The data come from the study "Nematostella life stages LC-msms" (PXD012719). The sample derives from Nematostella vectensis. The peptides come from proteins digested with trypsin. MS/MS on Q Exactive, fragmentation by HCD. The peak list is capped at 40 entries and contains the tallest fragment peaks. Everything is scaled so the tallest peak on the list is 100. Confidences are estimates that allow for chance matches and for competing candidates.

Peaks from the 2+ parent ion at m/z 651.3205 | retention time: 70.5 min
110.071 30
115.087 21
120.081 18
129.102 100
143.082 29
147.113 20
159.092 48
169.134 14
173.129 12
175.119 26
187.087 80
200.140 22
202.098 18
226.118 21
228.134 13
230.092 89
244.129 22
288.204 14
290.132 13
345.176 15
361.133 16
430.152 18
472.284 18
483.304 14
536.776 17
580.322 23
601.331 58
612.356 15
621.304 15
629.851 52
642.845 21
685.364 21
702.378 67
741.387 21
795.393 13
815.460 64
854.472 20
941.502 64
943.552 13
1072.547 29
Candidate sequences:
  (carb)-WMSLEEAHKK: 85%
PTMs: carbamylation on the N-terminus; Chemical formula: C57H88N16O17S; Calculated monoisotopic mass: 1300.6234 Da; Precursor mass error: +2.3 ppm; Matched intensity: 42%; Measured neutral mass: 1300.626 Da; Stretches of unproven order: A7-K9
Explained peaks:
| m/z | ion |
|---|---|
| 147.113 | y1 |
| 483.304 | y4 |
| 741.387 | y6 |
| 854.472 | y7 |
| 941.502 | y8 |
| 1072.547 | y9 |
| 536.776 | y9^2 |
| 230.092 | b1 |
| 361.133 | b2 |
| 129.102 | y1-H2O |
| 430.152 | b3-H2O |
| 202.098 | a1 |
| 110.071 | imm. H |
| 159.092 | imm. W |